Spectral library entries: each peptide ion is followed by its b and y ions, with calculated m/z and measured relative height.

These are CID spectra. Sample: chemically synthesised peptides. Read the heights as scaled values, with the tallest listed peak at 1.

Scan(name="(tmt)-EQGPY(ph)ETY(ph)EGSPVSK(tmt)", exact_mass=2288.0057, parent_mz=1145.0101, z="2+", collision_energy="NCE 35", productMz=[359.213, 376.276, 463.308, 487.271, 544.293, 562.376, 638.805, 641.346, 659.429, 746.461, 803.482, 824.841, 873.367, 884.375, 932.525, 965.907, 1013.418, 1114.466, 1175.555, 1276.602, 1357.495, 1405.645, 1486.538, 1543.559, 1630.591, 1648.675, 1727.644, 1745.727, 1802.749, 1826.712, 1913.745], intensity=[0.180, 0.210, 0.580, 0.580, 0.310, 0.070, 0.040, 0.140, 1.000, 0.160, 0.780, 0.020, 0.010, 0.280, 0.320, 0.010, 0.270, 0.130, 0.120, 0.180, 0.080, 0.020, 0.480, 0.130, 0.120, 0.070, 0.080, 0.150, 0.270, 0.240, 0.190], annotation=["b1", "y1", "y2", "b2", "b3", "y3", "y9^2", "b4", "y4", "y5", "y6", "y11^2", "y12^2", "b5", "y7", "y14^2", "b6", "b7", "y8", "y9", "b8", "y10", "b9", "b10", "b11", "y11", "b12", "y12", "y13", "b13", "b14"])

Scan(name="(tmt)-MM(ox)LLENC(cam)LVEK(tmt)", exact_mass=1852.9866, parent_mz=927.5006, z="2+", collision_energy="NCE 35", productMz=[376.276, 505.318, 604.387, 863.457, 877.501, 991.544, 1120.587, 1233.671, 1349.683, 1478.725], intensity=[0.667, 0.667, 0.333, 0.667, 0.333, 1.000, 0.667, 0.667, 0.333, 0.333], annotation=["y1", "y2", "y3", "b5", "y5", "y6", "y7", "y8", "b9", "b10"])

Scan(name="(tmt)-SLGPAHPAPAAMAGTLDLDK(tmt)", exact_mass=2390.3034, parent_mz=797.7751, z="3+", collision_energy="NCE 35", productMz=[317.202, 376.276, 396.732, 430.286, 445.258, 467.276, 480.777, 487.308, 491.303, 529.303, 531.306, 564.822, 584.361, 596.826, 600.340, 604.387, 632.344, 655.398, 665.861, 667.863, 701.379, 716.389, 719.414, 729.890, 751.908, 780.414, 832.498, 836.956, 868.964, 889.509, 894.469, 904.482, 933.545, 951.011, 953.009, 960.546, 981.519, 990.567, 1008.525, 1038.062, 1057.599, 1061.604, 1192.645, 1263.682, 1330.714, 1334.719, 1431.771, 1502.809, 1599.861], intensity=[0.040, 0.370, 0.410, 0.070, 0.110, 0.110, 1.000, 0.110, 0.200, 0.010, 0.040, 0.210, 0.030, 0.020, 0.500, 0.340, 0.010, 0.590, 0.610, 0.010, 0.750, 0.470, 0.630, 0.460, 0.050, 0.350, 0.340, 0.260, 0.020, 0.010, 0.550, 0.010, 0.220, 0.120, 0.020, 0.380, 0.030, 0.570, 0.340, 0.020, 0.010, 0.310, 0.160, 0.090, 0.020, 0.020, 0.370, 0.010, 0.030], annotation=["b1", "y1", "b6^2", "b2", "b7^2", "y6^2", "b8^2", "b3", "y2", "b9^2", "y8^2", "b10^2", "b4", "y9^2", "b11^2", "y3", "y10^2", "b5", "b12^2", "y11^2", "b13^2", "y12^2", "y4", "b14^2", "y13^2", "b15^2", "y5", "b16^2", "y15^2", "b7", "b17^2", "y16^2", "y6", "b18^2", "y17^2", "b8", "y18^2", "y7", "b19^2", "y19^2", "b9", "y8", "y9", "y10", "b12", "y11", "y12", "y13", "y14"])

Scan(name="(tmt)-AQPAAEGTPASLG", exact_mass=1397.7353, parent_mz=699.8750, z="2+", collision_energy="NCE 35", productMz=[301.207, 429.266, 444.245, 526.319, 545.293, 597.356, 602.314, 668.393, 731.357, 797.435, 802.394, 854.457, 955.505, 970.484, 1123.594], intensity=[0.040, 0.100, 0.440, 0.020, 0.040, 0.460, 0.100, 0.440, 0.060, 0.120, 0.040, 0.020, 1.000, 0.260, 0.080], annotation=["b1", "b2", "y5", "b3", "y6", "b4", "y7", "b5", "y8", "b6", "y9", "b7", "b8", "y11", "b10"])

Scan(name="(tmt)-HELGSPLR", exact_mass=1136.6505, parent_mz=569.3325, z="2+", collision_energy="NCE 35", productMz=[175.119, 367.229, 377.208, 385.256, 386.222, 425.735, 472.288, 482.277, 496.272, 529.309, 609.356, 642.393, 666.377, 753.409, 771.436, 850.462, 963.546], intensity=[0.190, 0.460, 0.050, 0.140, 0.020, 0.120, 0.090, 0.100, 0.760, 0.280, 0.240, 1.000, 0.180, 0.560, 0.680, 0.030, 0.480], annotation=["y1", "b1", "b5^2", "y3", "y7^2", "b6^2", "y4", "b7^2", "b2", "y5", "b3", "y6", "b4", "b5", "y7", "b6", "b7"])

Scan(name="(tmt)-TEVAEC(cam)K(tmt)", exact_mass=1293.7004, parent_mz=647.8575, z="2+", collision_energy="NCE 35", productMz=[331.218, 368.697, 376.276, 418.231, 460.260, 482.752, 536.306, 559.329, 630.366, 665.349, 736.386, 759.409, 835.455, 919.439, 964.497], intensity=[0.220, 0.020, 0.310, 0.050, 0.830, 0.020, 0.750, 0.670, 1.000, 0.420, 0.950, 0.550, 0.740, 0.170, 0.370], annotation=["b1", "y4^2", "y1", "y5^2", "b2", "y6^2", "y2", "b3", "b4", "y3", "y4", "b5", "y5", "b6", "y6"])

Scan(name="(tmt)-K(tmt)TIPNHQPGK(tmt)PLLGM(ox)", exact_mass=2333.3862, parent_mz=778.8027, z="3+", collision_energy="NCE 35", productMz=[344.742, 401.284, 506.831, 529.318, 546.296, 575.361, 587.428, 639.390, 661.876, 687.917, 688.476, 716.427, 767.424, 801.560, 874.490, 895.056, 903.553, 960.575, 1012.656, 1056.667, 1057.628, 1085.177, 1149.714, 1185.686, 1277.773], intensity=[0.016, 0.048, 0.079, 0.095, 0.063, 0.365, 0.048, 1.000, 0.079, 0.032, 0.063, 0.048, 0.127, 0.190, 0.032, 0.175, 0.016, 0.032, 0.079, 0.095, 0.635, 0.032, 0.095, 0.032, 0.079], annotation=["b2^2", "b3^2", "b5^2", "y8^2", "y5", "b6^2", "b1", "b7^2", "y10^2", "b8^2", "b2", "b9^2", "y12^2", "b3", "y14^2", "b10^2", "y6", "y7", "b5", "b13^2", "y8", "b14^2", "b6", "y9", "b7"])

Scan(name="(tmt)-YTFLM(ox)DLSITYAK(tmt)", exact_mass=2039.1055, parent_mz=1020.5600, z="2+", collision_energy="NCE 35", productMz=[376.276, 447.313, 570.329, 610.376, 641.350, 711.424, 754.434, 824.508, 901.469, 911.540, 1024.624, 1129.580, 1139.651], intensity=[0.750, 0.250, 0.750, 0.500, 0.500, 1.000, 0.750, 0.500, 0.250, 1.000, 0.500, 0.250, 0.500], annotation=["y1", "y2", "y8^2", "y3", "b3", "y4", "b4", "y5", "b5", "y6", "y7", "b7", "y8"])

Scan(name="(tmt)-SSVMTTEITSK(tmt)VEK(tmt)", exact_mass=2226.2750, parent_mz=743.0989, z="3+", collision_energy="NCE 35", productMz=[317.202, 376.276, 404.234, 481.326, 503.303, 505.318, 524.842, 575.366, 604.387, 631.908, 634.343, 696.429, 735.391, 797.477, 812.455, 836.439, 861.989, 862.997, 912.531, 926.511, 956.047, 961.645, 965.481, 1048.677, 1078.565, 1149.724, 1179.613, 1262.808, 1391.851], intensity=[0.207, 1.000, 0.241, 0.207, 0.448, 0.621, 0.448, 0.655, 0.724, 0.138, 0.448, 0.310, 0.172, 0.345, 0.793, 0.172, 0.586, 0.586, 0.483, 0.552, 0.793, 0.138, 0.552, 0.207, 0.241, 0.241, 0.138, 0.069, 0.034], annotation=["b1", "y1", "b2", "y4^2", "b3", "y2", "y5^2", "y6^2", "y3", "y7^2", "b4", "y8^2", "b5", "y10^2", "b11^2", "b6", "b12^2", "y11^2", "y12^2", "b13^2", "y13^2", "y4", "b7", "y5", "b8", "y6", "b9", "y7", "y8"])

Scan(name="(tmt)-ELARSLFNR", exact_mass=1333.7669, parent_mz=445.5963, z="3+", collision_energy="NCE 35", productMz=[175.119, 289.162, 318.677, 350.221, 359.213, 393.737, 396.727, 432.246, 436.230, 450.279, 472.297, 488.788, 523.813, 543.334, 549.314, 580.835, 636.346, 786.467], intensity=[0.258, 0.061, 0.045, 0.485, 0.212, 0.227, 0.076, 0.045, 0.727, 0.106, 0.167, 0.318, 0.394, 0.212, 0.182, 1.000, 0.333, 0.030], annotation=["y1", "y2", "y5^2", "b4^2", "b1", "b5^2", "y6^2", "y7^2", "y3", "b6^2", "b2", "y8^2", "b7^2", "b3", "y4", "b8^2", "y5", "b5"])

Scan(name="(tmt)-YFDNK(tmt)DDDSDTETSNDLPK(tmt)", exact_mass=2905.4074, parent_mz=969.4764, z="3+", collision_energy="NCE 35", productMz=[376.276, 393.234, 473.328, 540.302, 563.818, 566.806, 586.413, 621.332, 655.329, 678.845, 701.440, 736.359, 769.372, 779.875, 815.482, 837.388, 887.912, 890.900, 902.514, 952.434, 1002.957, 1003.562, 1046.473, 1103.495, 1126.630, 1132.605, 1161.008, 1184.064, 1217.550, 1233.652, 1241.657, 1257.598, 1348.679, 1356.684, 1435.711, 1471.711, 1550.738, 1558.743, 1665.765, 1673.770, 1780.792], intensity=[0.160, 0.030, 0.400, 0.030, 0.020, 0.010, 0.370, 0.330, 0.400, 0.280, 0.030, 0.570, 0.040, 0.030, 0.080, 0.550, 0.070, 0.020, 0.050, 0.160, 0.050, 0.130, 0.040, 0.030, 0.350, 0.030, 1.000, 0.020, 0.420, 0.140, 0.020, 0.040, 0.010, 0.020, 0.140, 0.040, 0.100, 0.010, 0.060, 0.020, 0.060], annotation=["y1", "b1", "y2", "b2", "b5^2", "y8^2", "y3", "b6^2", "b3", "b7^2", "y4", "b8^2", "b4", "b9^2", "y5", "b10^2", "b11^2", "y14^2", "y6", "b12^2", "b13^2", "y7", "b14^2", "b15^2", "b5", "y8", "b16^2", "y17^2", "b17^2", "y9", "b6", "y18^2", "y10", "b7", "y11", "b8", "y12", "b9", "y13", "b10", "y14"])